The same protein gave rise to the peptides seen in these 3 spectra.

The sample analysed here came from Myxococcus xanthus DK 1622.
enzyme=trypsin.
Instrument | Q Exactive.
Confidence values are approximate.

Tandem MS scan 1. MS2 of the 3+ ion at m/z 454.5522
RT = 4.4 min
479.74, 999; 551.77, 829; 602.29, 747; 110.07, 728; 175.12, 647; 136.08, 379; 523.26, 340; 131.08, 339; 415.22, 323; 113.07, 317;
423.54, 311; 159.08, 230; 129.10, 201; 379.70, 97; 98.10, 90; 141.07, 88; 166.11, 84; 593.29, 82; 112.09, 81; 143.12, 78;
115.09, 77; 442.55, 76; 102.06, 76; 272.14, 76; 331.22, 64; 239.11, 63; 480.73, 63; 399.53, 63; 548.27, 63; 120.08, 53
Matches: {"GTTGSEAGARPSDR": "99%"}
Matched peaks: imm E (102.06); imm R-NH3 (112.09); a2 (131.08); b2-H2O (141.07); b2 (159.08); y1 (175.12); y2-H2O (272.14); y7++ (379.70); y8++ (415.22); y9++ (479.74); y10++ (523.26); y11++ (551.77); y12-H2O++ (593.29); y12++ (602.29)

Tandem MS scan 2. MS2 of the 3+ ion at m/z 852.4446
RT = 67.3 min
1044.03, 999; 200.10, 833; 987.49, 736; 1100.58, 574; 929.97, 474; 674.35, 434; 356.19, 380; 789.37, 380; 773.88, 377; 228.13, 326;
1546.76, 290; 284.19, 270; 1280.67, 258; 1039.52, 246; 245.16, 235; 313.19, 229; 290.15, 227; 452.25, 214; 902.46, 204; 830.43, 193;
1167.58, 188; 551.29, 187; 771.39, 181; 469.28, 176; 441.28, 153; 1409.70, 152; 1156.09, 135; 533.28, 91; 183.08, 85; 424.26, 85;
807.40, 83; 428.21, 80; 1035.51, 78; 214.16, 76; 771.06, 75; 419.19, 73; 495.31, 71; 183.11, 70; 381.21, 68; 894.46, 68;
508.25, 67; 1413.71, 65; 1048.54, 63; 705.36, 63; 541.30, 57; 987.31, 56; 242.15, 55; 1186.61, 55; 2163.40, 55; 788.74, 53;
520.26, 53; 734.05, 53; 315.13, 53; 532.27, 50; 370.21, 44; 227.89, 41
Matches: {"GVAQILDAQIHELQHIDAAIEDR": "99%"}
Matched peaks: internal AQ (200.10); internal QI-CO (214.16); b3 (228.13); internal QI (242.15); y2 (290.15); internal AQI (313.19); internal DAQ (315.13); b4 (356.19); y3 (419.19); internal LDAQ (428.21); a5 (441.28); b5-NH3 (452.25); b5 (469.28); internal QIHE (508.25); y9++ (520.26); y4 (532.27); y6 (674.35); y12++ (705.36); y13++ (773.88); y7 (789.37); y14++ (830.43); y15++ (894.46); y8 (902.46); y16++ (929.97); y17++ (987.49); y18-NH3++ (1035.51); y9 (1039.52); y18++ (1044.03); y19++ (1100.58); y20-NH3++ (1156.09); y10 (1167.58); y11 (1280.67); y12 (1409.70); y13 (1546.76)

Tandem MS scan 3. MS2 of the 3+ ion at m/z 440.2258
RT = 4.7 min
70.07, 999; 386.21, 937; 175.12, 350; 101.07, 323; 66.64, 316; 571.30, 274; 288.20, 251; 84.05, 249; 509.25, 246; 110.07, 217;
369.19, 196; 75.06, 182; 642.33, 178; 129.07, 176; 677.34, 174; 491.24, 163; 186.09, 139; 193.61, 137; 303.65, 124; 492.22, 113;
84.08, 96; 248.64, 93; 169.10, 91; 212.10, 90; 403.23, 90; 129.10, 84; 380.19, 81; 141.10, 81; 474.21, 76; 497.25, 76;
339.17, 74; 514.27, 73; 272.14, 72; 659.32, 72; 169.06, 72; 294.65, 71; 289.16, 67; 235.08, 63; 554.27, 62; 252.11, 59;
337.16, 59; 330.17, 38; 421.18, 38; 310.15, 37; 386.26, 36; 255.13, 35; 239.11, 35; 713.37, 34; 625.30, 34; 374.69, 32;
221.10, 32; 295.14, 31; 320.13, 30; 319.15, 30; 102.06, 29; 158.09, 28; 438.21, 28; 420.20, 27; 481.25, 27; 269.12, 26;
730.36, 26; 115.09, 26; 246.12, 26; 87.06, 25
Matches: {"QAHTAPAAGQPNR": "99%"}
Matched peaks: imm P (70.07); imm Q-NH3 (84.05); imm N (87.06); a1 (101.07); imm H (110.07); internal AG (129.07); internal AP-CO (141.10); y1-NH3 (158.09); internal AP (169.10); y1 (175.12); internal GQ (186.09); y3++ (193.61); internal PN (212.10); internal HT-H2O (221.10); internal HT (239.11); b5-H2O++ (246.12); b5++ (255.13); y2-NH3 (272.14); y2 (289.16); b6-H2O++ (294.65); b6-NH3++ (295.14); b6++ (303.65); internal AHT (310.15); b3-H2O (319.15); b3-NH3 (320.13); b7-H2O++ (330.17); b3 (337.16); b7++ (339.17); y3-NH3 (369.19); b8++ (374.69); y3 (386.21); b4-H2O (420.20); b4-NH3 (421.18); b4 (438.21); a5 (481.25); b5-H2O (491.24); b5-NH3 (492.22); y4-NH3 (497.25); b5 (509.25); y4 (514.27); y5-NH3 (554.27); y5 (571.30); y6-NH3 (625.30); y6 (642.33); b7-H2O (659.32); b7 (677.34); y7 (713.37); b8-H2O (730.36)

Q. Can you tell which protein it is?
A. Uncharacterized protein (MXAN_4293, Q1D4F5).

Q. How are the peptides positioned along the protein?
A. GVAQILDAQIHELQHIDAAIEDR (52-74), QAHTAPAAGQPNR (77-89), GTTGSEAGARPSDR (112-125).

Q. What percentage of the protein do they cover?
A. Coverage 32% (50/157 residues).